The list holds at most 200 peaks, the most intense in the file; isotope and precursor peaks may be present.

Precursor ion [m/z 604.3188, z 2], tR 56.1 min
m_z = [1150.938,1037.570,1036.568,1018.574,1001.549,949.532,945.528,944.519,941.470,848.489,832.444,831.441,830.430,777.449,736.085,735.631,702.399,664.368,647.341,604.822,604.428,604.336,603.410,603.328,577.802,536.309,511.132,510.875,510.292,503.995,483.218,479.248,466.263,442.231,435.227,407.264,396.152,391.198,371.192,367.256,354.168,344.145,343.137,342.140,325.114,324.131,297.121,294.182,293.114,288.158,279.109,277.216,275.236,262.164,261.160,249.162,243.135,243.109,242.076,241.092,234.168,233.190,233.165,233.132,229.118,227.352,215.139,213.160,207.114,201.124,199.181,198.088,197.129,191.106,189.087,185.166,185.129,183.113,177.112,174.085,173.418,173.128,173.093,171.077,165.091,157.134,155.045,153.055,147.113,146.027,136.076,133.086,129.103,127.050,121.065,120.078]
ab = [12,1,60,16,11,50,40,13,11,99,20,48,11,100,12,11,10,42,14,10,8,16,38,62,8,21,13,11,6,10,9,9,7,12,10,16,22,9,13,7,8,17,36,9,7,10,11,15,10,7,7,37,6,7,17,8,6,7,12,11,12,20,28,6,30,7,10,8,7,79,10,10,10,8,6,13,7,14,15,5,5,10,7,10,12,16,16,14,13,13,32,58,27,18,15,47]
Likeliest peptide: GNSTAIQELFK
Estimated confidence: 99%
Formula: C53H86N14O18
Error: -1.2 ppm
Explained intensity: 33%
Bond coverage: 9 of 10
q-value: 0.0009
Labelled peaks: y6 at 777.449, y7 at 848.489, y9 at 1036.568, y8 at 949.532, immonium F at 120.078, y5 at 664.368, y1-H2O at 129.103, y4 at 536.309, b2-NH3 at 155.045, y3 at 407.264, y2 at 294.182, y5-NH3 at 647.341, y1 at 147.113, int. IQE at 371.192, b3-NH3 at 242.076, int. AIQE at 442.231, b3-H2O at 241.092, b4-H2O at 342.140, y8-H2O++ at 466.263, y9 iso1 at 1037.570

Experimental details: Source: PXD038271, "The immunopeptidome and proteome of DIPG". organism=Homo sapiens. Immunopeptidomics of patient-derived diffuse intrinsic pontine glioma (DIPG) cell lines to find HLA class I-presented peptide targets for immunotherapy. Four HLA-A*02:01-positive cell lines were lysed and HLA complexes captured sequentially, first with the anti-HLA-A2 antibody BB7.2, then with the pan class I antibody W6/32, giving one run per antibody per line. Conditions of this sample: strain: SU-DIPG35; material: cultured cells; health: diffuse intrinsic pontine glioma; medium: tumor stem medium; extract: HLA-A2 peptide pull-down (BB7.2); method: Q Exactive Plus, nanoLC-MS/MS DDA. The spectra come from peptides that were not subjected to protease digestion.